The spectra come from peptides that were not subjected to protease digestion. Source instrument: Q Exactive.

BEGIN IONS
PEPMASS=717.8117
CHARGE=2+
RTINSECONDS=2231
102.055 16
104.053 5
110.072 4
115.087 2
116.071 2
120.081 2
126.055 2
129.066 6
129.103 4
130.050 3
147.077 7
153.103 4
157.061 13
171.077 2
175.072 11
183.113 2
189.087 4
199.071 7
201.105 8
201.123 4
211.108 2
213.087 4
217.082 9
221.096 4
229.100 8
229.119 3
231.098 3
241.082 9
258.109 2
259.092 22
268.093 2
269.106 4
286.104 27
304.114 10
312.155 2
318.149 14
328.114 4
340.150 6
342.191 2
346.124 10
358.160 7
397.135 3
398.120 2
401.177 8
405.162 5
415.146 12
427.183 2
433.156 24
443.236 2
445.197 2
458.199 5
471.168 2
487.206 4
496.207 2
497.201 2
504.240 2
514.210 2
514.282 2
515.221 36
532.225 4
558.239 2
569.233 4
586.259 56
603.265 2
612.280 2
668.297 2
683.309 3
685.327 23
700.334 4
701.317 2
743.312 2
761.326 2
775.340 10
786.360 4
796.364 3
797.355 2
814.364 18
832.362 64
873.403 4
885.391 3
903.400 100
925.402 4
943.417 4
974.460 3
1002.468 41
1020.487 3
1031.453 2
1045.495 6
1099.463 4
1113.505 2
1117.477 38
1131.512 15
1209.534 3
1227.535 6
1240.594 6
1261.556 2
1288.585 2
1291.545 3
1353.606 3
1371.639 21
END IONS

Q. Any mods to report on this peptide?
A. No modification to report.

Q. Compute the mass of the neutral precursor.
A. From (m/z − 1.00728) × 2 we get 1433.609 Da.

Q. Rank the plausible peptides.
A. SSEEVAGGREDPMA (prob. 99%)

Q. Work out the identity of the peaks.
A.
* 221.096 = y2 +MA
* 318.149 = y3 +P
* 775.340 = y7
* 832.362 = y8 +G
* 903.400 = y9 +A
* 1131.512 = y11 +EV
* 175.072 = b2 +SS
* 304.114 = b3 +E
* 433.156 = b4 +E
* 532.225 = b5 +V
* 603.265 = b6 +A
* 873.403 = b9 +GGR
* 1117.477 = b11 +ED
* 885.391 = y9-18
* 1113.505 = y11-18
* 157.061 = b2-18
* 286.104 = b3-18
* 415.146 = b4-18
* 514.210 = b5-18
* 1099.463 = b11-18
* 147.077 = a2
* 405.162 = a4
* 129.066 = AG internal
* 189.087 = SE-28 internal
* 199.071 = SE-18 internal
* 201.105 = PM-28 internal
* 201.123 = EV-28 internal
* 211.108 = EV-18 internal
* 213.087 = DP internal
* 217.082 = SE internal
* 229.100 = PM internal
* 229.119 = EV internal
* 231.098 = EE-28 internal
* 241.082 = EE-18 internal
* 259.092 = EE internal
* 328.114 = SEE-18 internal
* 340.150 = EEV-18 internal
* 342.191 = AGGR internal
* 346.124 = SEE internal
* 358.160 = EEV internal
* 401.177 = RED internal
* 445.197 = SEEV internal
* 458.199 = GRED internal
* 102.055 = imm(E)
* 104.053 = imm(M)

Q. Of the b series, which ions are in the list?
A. b2, b3, b4, b5, b6, b9 and b11.

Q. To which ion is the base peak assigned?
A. The ion y9 accounts for m/z 903.400: the last 9 residues (AGGREDPMA), charge 1+.

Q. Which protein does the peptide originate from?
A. Ameloblastin (AMBN, Q9NP70), residues 261 to 274.